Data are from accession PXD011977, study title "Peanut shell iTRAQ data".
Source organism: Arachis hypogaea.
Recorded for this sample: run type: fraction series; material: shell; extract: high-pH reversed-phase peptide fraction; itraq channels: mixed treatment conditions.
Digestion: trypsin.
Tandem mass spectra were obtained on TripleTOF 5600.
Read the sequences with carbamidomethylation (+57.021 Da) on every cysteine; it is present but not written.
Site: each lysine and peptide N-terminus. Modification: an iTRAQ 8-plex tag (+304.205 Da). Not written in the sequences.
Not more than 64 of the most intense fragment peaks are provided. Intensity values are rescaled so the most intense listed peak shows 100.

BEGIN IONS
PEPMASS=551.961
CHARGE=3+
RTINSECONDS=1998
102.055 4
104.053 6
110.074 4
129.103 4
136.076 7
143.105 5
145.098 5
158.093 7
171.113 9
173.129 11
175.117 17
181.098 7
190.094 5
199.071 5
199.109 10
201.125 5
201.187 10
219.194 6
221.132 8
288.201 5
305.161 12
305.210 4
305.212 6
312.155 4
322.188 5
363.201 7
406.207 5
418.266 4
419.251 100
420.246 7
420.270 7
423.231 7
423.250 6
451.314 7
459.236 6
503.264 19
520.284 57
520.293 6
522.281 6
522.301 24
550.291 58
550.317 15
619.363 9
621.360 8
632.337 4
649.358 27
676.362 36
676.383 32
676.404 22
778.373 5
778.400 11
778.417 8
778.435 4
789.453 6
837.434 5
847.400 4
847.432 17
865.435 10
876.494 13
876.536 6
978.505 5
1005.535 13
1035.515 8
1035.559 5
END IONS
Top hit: NMVESLGVPTFR
Est. probability: 0.99
PTMs: only the fixed ones
Elemental formula: C66[13C]7H120N19[15N]O21S
Calculated mass: 1652.8863 Da
Matched intensity: 69%
Bonds covered: 11 of 11
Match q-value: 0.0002
Assigned peaks:
| m/z | ion |
|---|---|
| 102.055 | immonium E |
| 104.053 | immonium M |
| 158.093 | y1-NH3 |
| 171.113 | internal LG |
| 173.129 | internal SL-CO |
| 175.117 | y1 |
| 181.098 | internal PT-H2O |
| 199.109 | internal PT |
| 201.125 | internal SL |
| 305.161 | y2-NH3 |
| 305.210 | intact tag |
| 322.188 | y2 |
| 406.207 | y3-NH3 |
| 419.251 | b1 |
| 423.231 | y3 |
| 503.264 | y9^2+ |
| 520.284 | y4 |
| 522.301 | a2 |
| 550.291 | b2 |
| 619.363 | y5 |
| 621.360 | a3 |
| 632.337 | b3-NH3 |
| 649.358 | b3 |
| 676.383 | y6 |
| 778.400 | b4 |
| 789.453 | y7 |
| 837.434 | a5 |
| 847.432 | b5-H2O |
| 865.435 | b5 |
| 876.494 | y8 |
| 978.505 | b6 |
| 1005.535 | y9 |
| 1035.559 | b7 |